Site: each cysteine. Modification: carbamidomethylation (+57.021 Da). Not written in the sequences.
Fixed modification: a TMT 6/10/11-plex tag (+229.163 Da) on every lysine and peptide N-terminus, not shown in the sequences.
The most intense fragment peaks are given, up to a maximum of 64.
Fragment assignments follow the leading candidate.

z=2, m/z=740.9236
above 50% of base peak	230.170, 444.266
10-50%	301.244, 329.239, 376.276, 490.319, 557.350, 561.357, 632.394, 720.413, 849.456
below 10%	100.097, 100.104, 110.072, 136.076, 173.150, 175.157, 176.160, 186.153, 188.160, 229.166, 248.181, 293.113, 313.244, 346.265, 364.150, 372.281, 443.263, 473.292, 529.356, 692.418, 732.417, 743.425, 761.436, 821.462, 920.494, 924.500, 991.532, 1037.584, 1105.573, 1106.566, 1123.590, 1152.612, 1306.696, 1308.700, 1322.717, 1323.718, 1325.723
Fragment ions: {"Imm-Y": 136.076, "cleaved tag": 230.170, "YE internal": 293.113, "a(1)": 301.244, "b(1)": 329.239, "YEA internal": 364.150, "y(1)": 376.276, "b(2)": 444.266, "y(2)-NH3": 473.292, "y(2)": 490.319, "a(3)": 529.356, "b(3)": 557.350, "y(3)": 561.357, "y(4)": 632.394, "a(4)": 692.418, "b(4)": 720.413, "precursor-NH3++": 732.417, "y(5)-H2O": 743.425, "y(5)": 761.436, "a(5)": 821.462, "b(5)": 849.456, "b(6)": 920.494, "y(6)": 924.500, "b(7)": 991.532, "y(7)": 1037.584, "b(8)": 1105.573, "y(8)": 1152.612}
Best hit: VDLYEAANK 99%
Chemical formula: C61[13C]8H111N13[15N]2O20 | Error: -0.8 ppm | Share of listed intensity explained: 86% | Backbone bonds with an ion: 8 of 8 | Source protein: Prostaglandin E synthase 2 (Ptges2, Q8BWM0)

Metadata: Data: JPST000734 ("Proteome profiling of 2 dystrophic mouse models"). Organism: Mus musculus. The proteins were cleaved with trypsin. Recorded with HCD fragmentation (instrument: Q Exactive).